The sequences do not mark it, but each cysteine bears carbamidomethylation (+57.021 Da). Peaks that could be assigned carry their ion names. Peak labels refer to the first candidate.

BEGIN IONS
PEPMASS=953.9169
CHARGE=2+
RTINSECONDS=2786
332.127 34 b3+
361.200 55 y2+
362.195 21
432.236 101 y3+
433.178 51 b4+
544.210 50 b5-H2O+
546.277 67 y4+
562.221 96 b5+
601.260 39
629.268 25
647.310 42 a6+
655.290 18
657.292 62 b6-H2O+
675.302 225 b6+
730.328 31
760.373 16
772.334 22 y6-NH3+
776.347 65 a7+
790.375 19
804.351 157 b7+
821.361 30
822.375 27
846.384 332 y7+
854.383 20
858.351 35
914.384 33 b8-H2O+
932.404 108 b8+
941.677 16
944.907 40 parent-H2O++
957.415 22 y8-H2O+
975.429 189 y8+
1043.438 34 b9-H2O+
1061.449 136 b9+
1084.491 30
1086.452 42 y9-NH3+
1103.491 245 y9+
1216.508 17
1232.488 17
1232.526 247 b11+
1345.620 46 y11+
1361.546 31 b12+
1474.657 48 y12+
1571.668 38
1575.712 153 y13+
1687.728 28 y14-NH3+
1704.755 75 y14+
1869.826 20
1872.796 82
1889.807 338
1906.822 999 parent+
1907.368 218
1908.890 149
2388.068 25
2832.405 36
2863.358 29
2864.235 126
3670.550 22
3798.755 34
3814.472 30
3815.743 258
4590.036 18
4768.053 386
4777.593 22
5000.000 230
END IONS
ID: AMETELEQEGNENAWR, 0.99
PTMs: none
Chemical formula: C78H119N23O31S
Mass error: +1.5 ppm
Matched intensity: 61%
Protein: Syntaxin N-terminal domain-containing protein (XAT740_LOCUS61958, A0A816HBM5)
Neutral mass: 1905.819 Da

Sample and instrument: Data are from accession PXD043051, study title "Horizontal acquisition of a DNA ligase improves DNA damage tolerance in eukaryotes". The sample was taken from Adineta vaga. Conditions of this sample: material: whole animal soluble protein extract. Proteolytic enzyme: trypsin. What were the spectra measured on? timsTOF Pro.